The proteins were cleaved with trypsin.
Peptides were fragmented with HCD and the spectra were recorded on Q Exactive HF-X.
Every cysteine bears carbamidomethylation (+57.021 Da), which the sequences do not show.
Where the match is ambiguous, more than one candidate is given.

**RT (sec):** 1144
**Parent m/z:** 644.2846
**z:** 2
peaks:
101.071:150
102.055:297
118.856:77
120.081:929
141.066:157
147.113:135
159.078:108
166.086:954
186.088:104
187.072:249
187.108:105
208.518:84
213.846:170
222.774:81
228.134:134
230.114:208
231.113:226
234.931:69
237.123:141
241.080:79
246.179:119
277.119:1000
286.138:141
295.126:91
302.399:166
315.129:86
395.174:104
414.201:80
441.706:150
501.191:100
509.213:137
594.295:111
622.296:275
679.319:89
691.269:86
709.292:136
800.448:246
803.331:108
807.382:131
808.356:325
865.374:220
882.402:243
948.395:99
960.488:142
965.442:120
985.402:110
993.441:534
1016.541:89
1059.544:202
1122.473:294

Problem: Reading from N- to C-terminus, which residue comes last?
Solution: Phenylalanine, i.e. F.

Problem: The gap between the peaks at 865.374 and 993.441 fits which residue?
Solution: The gap comes to 128.067. The residue that fits is glutamine (Q), residue mass 128.059.

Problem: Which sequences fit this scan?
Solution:
- ADVQAHGEGQEF, probability 0.99

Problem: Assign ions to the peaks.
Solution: 277.119 [y2-H2O], 166.086 [y1], 120.081 [imm(F)], 993.441 [b10], 808.356 [b8], 102.055 [imm(E)], 1122.473 [b11], 622.296 [b6], 187.072 [b2], 865.374 [b9], 101.071 [imm(Q)], 286.138 [b3], 228.134 [internal VQ], 965.442 [a10], 594.295 [a6], 985.402 [y9-NH3], 803.331 [y7], 159.078 [a2], 186.088 [internal GQ], 295.126 [y2], 679.319 [b7], 315.129 [internal EGQ], 414.201 [b4]

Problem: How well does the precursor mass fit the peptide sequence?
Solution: The error is +1.5 ppm relative to the theoretical m/z of 644.2836.

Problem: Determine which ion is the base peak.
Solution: The signal at m/z 277.119 corresponds to y2-H2O, namely the last 2 residues (EF), charge 1+ after loss of water.

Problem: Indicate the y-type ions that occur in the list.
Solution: y1, y2 and y7.